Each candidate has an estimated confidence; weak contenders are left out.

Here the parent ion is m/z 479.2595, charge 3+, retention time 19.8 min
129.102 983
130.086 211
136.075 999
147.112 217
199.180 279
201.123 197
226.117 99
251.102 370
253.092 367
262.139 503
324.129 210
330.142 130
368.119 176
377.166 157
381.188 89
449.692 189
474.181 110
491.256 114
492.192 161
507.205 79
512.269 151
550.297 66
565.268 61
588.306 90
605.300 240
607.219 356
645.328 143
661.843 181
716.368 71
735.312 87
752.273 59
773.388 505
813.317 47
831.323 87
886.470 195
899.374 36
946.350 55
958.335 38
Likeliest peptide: IIGEHLGAGPSGATR, very strong, 99%
Modified residues: none
Chemical formula: C61H102N20O20
Explained intensity: 29%
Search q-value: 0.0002
Annotation:
199.18	a2
226.12	internal-AGP
324.13	internal-GEH
491.26	y5
512.27	y11^2
550.30	b5
588.31	y6
605.30	y13^2
645.33	y7
661.84	y14^2
716.37	y8
773.39	y9
886.47	y10

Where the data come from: Sample from Mycolicibacterium smegmatis. Conditions of this sample: material: cells; genotype: wild type (untagged); time: stationary phase (24 h); medium: Middlebrook 7H9 with 0.2% glycerol and 0.05% Tween 80; extract: anti-FLAG immunoprecipitation eluate. Protease for the digest: trypsin. Data were collected with HCD fragmentation on Orbitrap Fusion Lumos.